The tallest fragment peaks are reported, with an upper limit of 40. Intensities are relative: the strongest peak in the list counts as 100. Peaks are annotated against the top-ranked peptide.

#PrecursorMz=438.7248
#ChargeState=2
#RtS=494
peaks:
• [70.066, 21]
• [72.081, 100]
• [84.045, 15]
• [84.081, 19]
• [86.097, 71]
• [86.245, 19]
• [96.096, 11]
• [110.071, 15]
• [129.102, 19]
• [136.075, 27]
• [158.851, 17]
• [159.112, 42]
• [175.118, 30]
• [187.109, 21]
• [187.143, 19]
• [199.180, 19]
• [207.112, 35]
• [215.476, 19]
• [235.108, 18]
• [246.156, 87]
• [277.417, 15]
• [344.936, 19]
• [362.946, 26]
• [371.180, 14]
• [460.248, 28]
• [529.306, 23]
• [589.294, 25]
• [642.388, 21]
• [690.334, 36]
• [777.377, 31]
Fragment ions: 175.118 [y1+]; 246.156 [y2+]; 460.248 [y4+]; 589.294 [y5+]; 690.334 [y6+]; 777.377 [y7+]; 187.109 [b2+]; 159.112 [a2+]; 72.081 [imm(V)]; 84.045 [imm(E-H2O)]
Rank 1: VSTEVDAR
Reliability: very strong, 99%
Other contenders: n/a
Elemental formula: C35H61N11O15 | Error: +0.2 ppm | Cleavages seen: 6 of 7 | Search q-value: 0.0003 | Protein's organism: Aspergillus brasiliensis

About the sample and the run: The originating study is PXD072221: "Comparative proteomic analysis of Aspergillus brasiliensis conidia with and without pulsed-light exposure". Organism: Aspergillus brasiliensis CBS 101740. Digestion of the proteins employed trypsin. Spectra were acquired on Q Exactive HF.